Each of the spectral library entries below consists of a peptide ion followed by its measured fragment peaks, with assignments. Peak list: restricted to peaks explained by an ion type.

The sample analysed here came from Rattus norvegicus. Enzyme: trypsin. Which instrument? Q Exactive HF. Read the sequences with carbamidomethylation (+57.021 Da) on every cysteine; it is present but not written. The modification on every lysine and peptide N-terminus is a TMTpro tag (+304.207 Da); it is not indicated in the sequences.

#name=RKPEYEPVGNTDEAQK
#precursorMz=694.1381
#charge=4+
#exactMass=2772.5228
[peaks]
"305.214","11.0" (whole tag)
"451.320","100.0" (y1)
"562.352","51.6" (y2-NH3)
"579.378","68.5" (y2)
"633.389","7.9" (y3-NH3)
"650.415","48.2" (y3)
"761.447","7.8" (y4-H2O)
"779.458","19.3" (y4)
"894.484","14.4" (y5)
"1119.715","8.2" (b4)
"1282.775","5.7" (b5)
"1411.818","70.5" (b6)
"1508.871","46.2" (b7)
"1607.939","61.4" (b8)
"1760.984","5.5" (b10-H2O)
"1977.056","71.5" (b12-H2O)
"2106.101","35.7" (b13-H2O)
//
Estimated probability: 99%

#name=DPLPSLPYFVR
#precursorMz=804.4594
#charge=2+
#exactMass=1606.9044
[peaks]
"120.081","6.5" (imm(F))
"136.076","3.5" (imm(Y))
"167.082","1.3" (internal PS-H2O)
"175.119","6.1" (y1)
"185.092","1.1" (internal PS)
"233.129","1.2" (internal PY-CO)
"261.123","1.8" (internal PY)
"305.215","5.5" (whole tag)
"392.247","3.0" (a1)
"404.230","1.3" (y3-NH3)
"408.192","2.4" (internal PYF)
"420.242","25.0" (b1)
"507.261","1.1" (internal PYFV)
"517.294","1.7" (b2)
"602.383","2.9" (a3)
"630.379","8.1" (b3)
"664.347","3.6" (y5-NH3)
"681.372","4.8" (y5)
"794.457","2.5" (y6)
"796.455","1.8" (b5-H2O)
"814.464","2.8" (b5)
"899.551","1.2" (a6)
"909.537","1.1" (b6-H2O)
"927.548","4.4" (b6)
"961.514","1.7" (y8-NH3)
"978.542","14.8" (y8)
"1091.627","1.5" (y9)
"1170.669","1.3" (y10-H2O)
"1171.656","2.3" (y10-NH3)
"1188.678","100.0" (y10)
"1607.914","48.9" (p)
//
Estimated probability: 99%

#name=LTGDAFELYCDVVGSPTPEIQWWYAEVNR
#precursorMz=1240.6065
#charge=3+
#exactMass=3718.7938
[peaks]
"120.081","13.7" (imm(F))
"136.076","16.5" (imm(Y))
"171.113","2.9" (internal PT-CO)
"175.119","4.6" (y1)
"181.097","2.7" (internal PT-H2O)
"199.108","5.1" (internal PT)
"227.103","8.6" (internal PE)
"272.135","2.1" (y2-NH3)
"276.065","8.7" (internal CD)
"277.118","5.5" (internal FE)
"289.162","6.9" (y2)
"324.101","2.9" (internal YC)
"340.187","5.0" (internal PEI)
"375.133","5.7" (internal CDV)
"388.230","8.2" (y3)
"418.298","8.0" (b1)
"425.203","3.0" (internal PTPE)
"439.128","14.9" (internal YCD)
"468.245","5.5" (internal PEIQ)
"517.273","7.1" (y4)
"519.346","3.2" (b2)
"552.212","4.6" (internal LYCD)
"588.310","12.4" (y5)
"654.324","3.0" (internal PEIQW)
"666.347","2.1" (internal PTPEIQ)
"691.395","17.6" (b4)
"751.373","20.6" (y6)
"762.432","40.9" (b5)
"840.404","1.9" (internal PEIQWW)
"881.505","3.6" (a6)
"909.500","38.5" (b6)
"937.452","24.0" (y7)
"1010.550","3.4" (a7)
"1020.534","2.7" (b7-H2O)
"1038.543","100.0" (b7)
"1123.534","23.8" (y8)
"1123.631","3.6" (a8)
"1133.616","3.7" (b8-H2O)
"1151.627","73.3" (b8)
"1234.567","3.3" (y9-NH3)
"1251.591","21.3" (y9)
"1286.697","3.2" (a9)
"1296.679","2.0" (b9-H2O)
"1314.691","27.7" (b9)
"1364.675","11.5" (y10)
"1474.718","3.8" (b10)
"1493.717","2.9" (y11)
"1590.767","45.6" (y12)
"1688.815","9.7" (b12)
"1770.854","3.0" (y14-H2O)
"1787.885","2.3" (b13)
"1788.872","41.3" (y14)
"1844.909","1.9" (b14)
"1875.903","5.1" (y15)
"1914.914","4.5" (y16-H2O)
"1932.925","19.5" (y16)
"2031.993","5.1" (y17)
//
Estimated probability: 99%

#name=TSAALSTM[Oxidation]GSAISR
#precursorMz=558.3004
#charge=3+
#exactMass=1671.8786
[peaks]
"143.081","2.0" (internal AA)
"158.092","1.6" (y1-NH3)
"175.119","8.0" (y1)
"183.113","1.5" (internal LS-H2O)
"201.123","1.7" (internal LS)
"205.064","2.0" (internal M[Oxidation]G)
"245.124","3.2" (y2-NH3)
"249.090","1.6" (internal TM[Oxidation])
"262.151","6.6" (y2)
"305.214","4.1" (whole tag)
"375.235","3.8" (y3)
"406.262","4.9" (b1)
"446.272","7.4" (y4)
"475.283","5.0" (b2-H2O)
"493.294","9.7" (b2)
"533.305","8.6" (y5)
"536.336","5.9" (a3)
"546.321","3.7" (b3-H2O)
"564.331","49.0" (b3)
"572.314","2.3" (y6-H2O)
"590.326","47.2" (y6)
"607.374","8.6" (a4)
"635.368","100.0" (b4)
"673.363","27.2" (y7-CH4SO)
"720.458","3.3" (a5)
"737.361","16.3" (y7)
"748.453","18.7" (b5)
"774.410","19.7" (y8-CH4SO)
"817.474","9.6" (b6-H2O)
"835.485","6.5" (b6)
"838.408","8.8" (y8)
"861.442","26.8" (y9-CH4SO)
"907.431","1.6" (y9-H2O)
"918.521","3.4" (b7-H2O)
"925.440","10.4" (y9)
"974.526","2.8" (y10-CH4SO)
//
Estimated probability: 99%

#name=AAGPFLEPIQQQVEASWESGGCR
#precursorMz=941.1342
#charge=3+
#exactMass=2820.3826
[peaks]
"120.081","2.4" (imm(F))
"175.119","4.1" (y1)
"183.149","14.7" (internal PI-CO)
"211.144","7.2" (internal PI)
"243.134","2.9" (internal LE)
"257.125","8.4" (internal QQ)
"305.215","2.6" (whole tag)
"339.203","15.8" (internal PIQ)
"348.257","3.4" (a1)
"376.252","11.7" (b1)
"385.183","3.0" (internal QQQ)
"447.289","10.8" (b2)
"449.193","6.5" (y4)
"467.262","7.4" (internal PIQQ)
"504.310","22.1" (b3)
"536.225","15.7" (y5)
"595.320","6.7" (internal PIQQQ)
"601.363","7.2" (b4)
"665.268","10.9" (y6)
"694.389","2.5" (internal PIQQQV)
"720.437","11.9" (a5)
"748.432","56.4" (b5)
"833.521","7.2" (a6)
"851.346","15.6" (y7)
"861.516","36.8" (b6)
"938.379","27.3" (y8)
"962.564","7.2" (a7)
"990.558","100.0" (b7)
"1009.416","29.1" (y9)
"1087.612","4.8" (b8)
"1120.447","5.9" (y10-H2O)
"1138.459","44.9" (y10)
"1172.701","3.1" (a9)
"1200.696","13.4" (b9)
"1237.527","32.5" (y11)
"1328.755","5.0" (b10)
"1347.574","3.0" (y12-H2O)
"1348.563","5.9" (y12-NH3)
"1365.586","18.1" (y12)
"1456.816","4.9" (b11)
"1475.633","3.7" (y13-H2O)
"1476.622","6.5" (y13-NH3)
"1493.645","14.4" (y13)
"1584.872","3.7" (b12)
"1603.691","6.3" (y14-H2O)
"1621.704","8.0" (y14)
"1814.815","3.1" (y16-NH3)
"1831.839","8.9" (y16)
//
Estimated probability: 99%